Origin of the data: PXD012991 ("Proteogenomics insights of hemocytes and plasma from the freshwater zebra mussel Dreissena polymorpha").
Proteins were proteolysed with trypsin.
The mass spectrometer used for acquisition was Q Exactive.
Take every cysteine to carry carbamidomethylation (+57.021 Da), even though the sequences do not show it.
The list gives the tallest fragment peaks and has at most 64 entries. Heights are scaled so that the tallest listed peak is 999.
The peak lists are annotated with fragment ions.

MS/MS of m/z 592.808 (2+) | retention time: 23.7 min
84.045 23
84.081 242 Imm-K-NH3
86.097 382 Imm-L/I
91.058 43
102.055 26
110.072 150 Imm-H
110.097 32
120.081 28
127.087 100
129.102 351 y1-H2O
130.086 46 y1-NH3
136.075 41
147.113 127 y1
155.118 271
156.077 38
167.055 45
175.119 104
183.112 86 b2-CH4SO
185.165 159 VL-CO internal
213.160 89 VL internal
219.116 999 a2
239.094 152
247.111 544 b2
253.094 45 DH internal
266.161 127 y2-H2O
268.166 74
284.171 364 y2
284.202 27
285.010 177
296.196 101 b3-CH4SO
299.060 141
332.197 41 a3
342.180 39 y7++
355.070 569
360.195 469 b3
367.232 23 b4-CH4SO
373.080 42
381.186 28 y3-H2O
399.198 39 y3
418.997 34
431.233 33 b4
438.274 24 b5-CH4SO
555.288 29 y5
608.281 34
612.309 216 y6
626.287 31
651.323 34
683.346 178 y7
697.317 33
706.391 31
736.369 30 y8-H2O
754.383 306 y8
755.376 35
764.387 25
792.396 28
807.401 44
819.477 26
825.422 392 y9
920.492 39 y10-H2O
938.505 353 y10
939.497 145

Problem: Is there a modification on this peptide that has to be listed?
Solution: Yes, report oxidation on M1.

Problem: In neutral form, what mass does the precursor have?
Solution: The value is 1183.601 Da, the product of (m/z − 1.00728) and 2.

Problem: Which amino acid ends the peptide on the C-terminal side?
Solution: Lysine, K.

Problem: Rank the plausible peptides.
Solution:
* M[Oxidation]VLAAAGGVDHK: near certain, 99%

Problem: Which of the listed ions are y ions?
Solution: y1, y2, y3, y5, y6, y7, y8, y9 and y10.

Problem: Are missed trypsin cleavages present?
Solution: Missed sites: 0.

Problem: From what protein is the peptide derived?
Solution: Mitochondrial-processing peptidase subunit beta (DPMN_120797, A0A9D4JT09), residues 230 to 241.